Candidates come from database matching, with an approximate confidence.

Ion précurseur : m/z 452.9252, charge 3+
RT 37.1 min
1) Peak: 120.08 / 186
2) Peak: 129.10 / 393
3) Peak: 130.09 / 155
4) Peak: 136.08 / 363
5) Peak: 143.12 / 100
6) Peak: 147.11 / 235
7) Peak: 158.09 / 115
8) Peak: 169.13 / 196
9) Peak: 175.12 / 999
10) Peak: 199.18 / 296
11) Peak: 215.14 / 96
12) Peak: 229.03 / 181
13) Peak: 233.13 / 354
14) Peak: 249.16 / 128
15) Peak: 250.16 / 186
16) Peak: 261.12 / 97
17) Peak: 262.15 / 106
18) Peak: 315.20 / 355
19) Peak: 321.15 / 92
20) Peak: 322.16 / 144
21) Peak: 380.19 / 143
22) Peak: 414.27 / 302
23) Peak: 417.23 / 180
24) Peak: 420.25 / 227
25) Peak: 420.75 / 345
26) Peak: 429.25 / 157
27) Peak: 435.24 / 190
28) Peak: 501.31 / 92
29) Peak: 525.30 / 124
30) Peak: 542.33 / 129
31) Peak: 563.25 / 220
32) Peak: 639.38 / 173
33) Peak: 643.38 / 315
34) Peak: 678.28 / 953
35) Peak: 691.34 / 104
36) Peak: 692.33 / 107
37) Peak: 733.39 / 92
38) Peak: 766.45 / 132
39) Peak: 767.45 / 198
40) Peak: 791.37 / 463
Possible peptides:
* IEHPLQPQPGLK 0.99
PTMs: none; Molecular formula: C62H101N17O17; Calculated mass: 1355.7561 Da; Mass error: -1.7 ppm; Matched intensity: 19%; Species: Homo sapiens; Observed mass: 1355.754 Da; Residues the ladder does not order: I1-H3, P4-Q6, P9-L11
Peak assignments:
y1-H2O: 129.10
y4: 414.27
y1: 147.11
y6: 639.38
y1-NH3: 130.09
b3: 380.19
y5: 542.33
y5-NH3: 525.30
a2: 215.14

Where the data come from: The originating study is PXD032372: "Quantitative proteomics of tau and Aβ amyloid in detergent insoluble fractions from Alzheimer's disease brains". Organism: Homo sapiens. Digest: trypsin. Instrument and fragmentation method: Orbitrap Eclipse, HCD.